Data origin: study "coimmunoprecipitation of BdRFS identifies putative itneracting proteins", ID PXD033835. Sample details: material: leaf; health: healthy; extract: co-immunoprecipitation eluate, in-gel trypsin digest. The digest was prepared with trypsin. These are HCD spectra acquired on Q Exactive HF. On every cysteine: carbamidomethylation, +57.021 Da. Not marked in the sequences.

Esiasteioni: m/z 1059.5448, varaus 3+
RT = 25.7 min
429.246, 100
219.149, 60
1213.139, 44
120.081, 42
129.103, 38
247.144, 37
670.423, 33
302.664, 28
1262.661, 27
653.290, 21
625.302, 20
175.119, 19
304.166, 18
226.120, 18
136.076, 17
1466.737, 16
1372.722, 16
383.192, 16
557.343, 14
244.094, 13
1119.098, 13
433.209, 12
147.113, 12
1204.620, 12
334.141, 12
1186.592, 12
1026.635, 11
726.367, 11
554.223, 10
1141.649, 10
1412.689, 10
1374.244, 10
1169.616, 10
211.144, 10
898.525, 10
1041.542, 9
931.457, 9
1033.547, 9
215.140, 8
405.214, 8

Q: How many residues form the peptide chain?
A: A total of 29 residues.

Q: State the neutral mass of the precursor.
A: Taking the proton mass 1.00728 off the m/z and then multiplying by 3 gives 3175.613 Da.

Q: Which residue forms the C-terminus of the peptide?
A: Lysine (K).

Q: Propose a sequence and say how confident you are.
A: VFGEGYVSTGGFETTKEFVDKLDLKPGQK, probability 99%

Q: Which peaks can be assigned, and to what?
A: 147.113 y1, 429.246 y4, 557.343 y5, 670.423 y6, 898.525 y8, 1026.635 y9, 1141.649 y10, 1119.098 y20^2, 1169.616 y21^2, 1213.139 y22^2, 1262.661 y23^2, 1372.722 y25^2, 247.144 b2, 304.166 b3, 433.209 b4, 653.290 b6, 129.103 y1-H2O, 1204.620 y22-NH3^2, 219.149 a2, 405.214 a4, 625.302 a6, 244.094 int GEG, 334.141 int FGE, 120.081 imm(F), 136.076 imm(Y)

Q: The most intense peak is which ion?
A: Identity of m/z 429.246: y4 - the last 4 residues (PGQK), charge 1+.